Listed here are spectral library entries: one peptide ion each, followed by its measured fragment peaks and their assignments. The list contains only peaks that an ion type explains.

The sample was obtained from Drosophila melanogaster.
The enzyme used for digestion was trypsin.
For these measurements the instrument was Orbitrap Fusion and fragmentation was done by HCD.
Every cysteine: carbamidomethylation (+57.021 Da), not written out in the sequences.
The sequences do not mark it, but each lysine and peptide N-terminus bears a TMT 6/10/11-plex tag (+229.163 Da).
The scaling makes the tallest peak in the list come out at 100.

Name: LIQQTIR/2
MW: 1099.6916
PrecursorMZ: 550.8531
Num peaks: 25
112.087 13 imm. R-NH3
158.092 22 y1-NH3+
175.119 85 y1+
187.144 8 internal-TI-CO
215.139 5 internal-TI
230.170 100 whole tag
242.149 9 internal-IQ
257.124 6 internal-QQ
271.176 10 y2-NH3+
288.202 10 y2+
315.259 29 a1+
343.254 54 b1+
428.342 6 a2+
456.338 46 b2+
517.309 7 y4+
556.401 5 a3+
584.396 49 b3+
628.341 6 y5-NH3+
645.367 14 y5+
684.459 7 a4+
712.454 34 b4+
758.454 30 y6+
785.507 7 a5+
795.491 11 b5-H2O+
813.502 23 b5+
Assignment confidence: 0.95

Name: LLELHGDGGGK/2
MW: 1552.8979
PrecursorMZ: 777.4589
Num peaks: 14
110.071 30 imm. H
230.170 100 whole tag
315.260 23 a1+
343.254 52 b1+
456.339 18 b2+
547.342 80 y4+
585.380 100 b3+
662.367 35 y5+
698.465 49 b4+
719.390 71 y6+
835.525 24 b5+
856.449 28 y7+
969.535 22 y8+
1007.581 38 b7+
Assignment confidence: 0.99

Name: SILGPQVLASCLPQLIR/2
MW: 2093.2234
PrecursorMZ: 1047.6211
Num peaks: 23
175.119 44 y1+
230.170 100 whole tag
317.201 63 b1+
339.202 10 internal-LPQ
402.291 28 a2+
412.276 12 b2-H2O+
430.286 62 b2+
452.287 8 internal-LPQL
515.375 9 a3+
543.370 57 b3+
600.391 39 b4+
609.374 10 y5-NH3+
626.397 28 y5+
807.495 9 b6-H2O+
825.503 21 b6+
924.570 10 b7+
986.545 14 y8+
1057.586 17 y9+
1058.583 21 y9+ isotope
1170.663 19 y10+
1171.666 21 y10+ isotope
1494.841 16 y13+
1551.867 23 y14+
Assignment confidence: 0.99

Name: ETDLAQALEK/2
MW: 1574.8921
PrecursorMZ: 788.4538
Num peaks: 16
230.169 100 whole tag
331.218 12 a1+
359.212 16 b1+
376.275 39 y1+
505.318 10 y2+
575.287 35 b3+
618.402 11 y3+
688.371 11 b4+
689.438 10 y4+
759.414 12 b5+
817.497 6 y5+
887.464 17 b6+
888.535 6 y6+
958.503 14 b7+
1001.619 8 y7+
1071.581 8 b8+
Assignment confidence: 0.99

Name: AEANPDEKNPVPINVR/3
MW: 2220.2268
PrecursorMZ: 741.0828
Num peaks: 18
175.119 72 y1+
230.169 76 whole tag
273.212 21 a1+
325.187 24 internal-PIN
402.255 23 a2+
430.250 18 b2+
501.285 36 b3+
598.367 71 y5+
615.329 80 b4+
633.397 29 y9++
657.363 25 b8++
697.918 64 y10++
714.378 100 b9++
762.911 19 b10++
794.487 62 y7+
812.441 39 b11++
827.412 68 b6+
908.528 32 y8+
Assignment confidence: 0.99

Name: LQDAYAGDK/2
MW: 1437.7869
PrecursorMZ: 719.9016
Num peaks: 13
136.075 7 imm. Y
230.170 100 whole tag
315.259 17 a1+
343.254 18 b1+
376.275 36 y1+
471.312 10 b2+
548.324 15 y3+
586.339 46 b3+
657.377 9 b4+
853.462 28 y6+
891.476 10 b6+
1063.524 18 b8+
1096.544 14 y8+
Assignment confidence: 0.99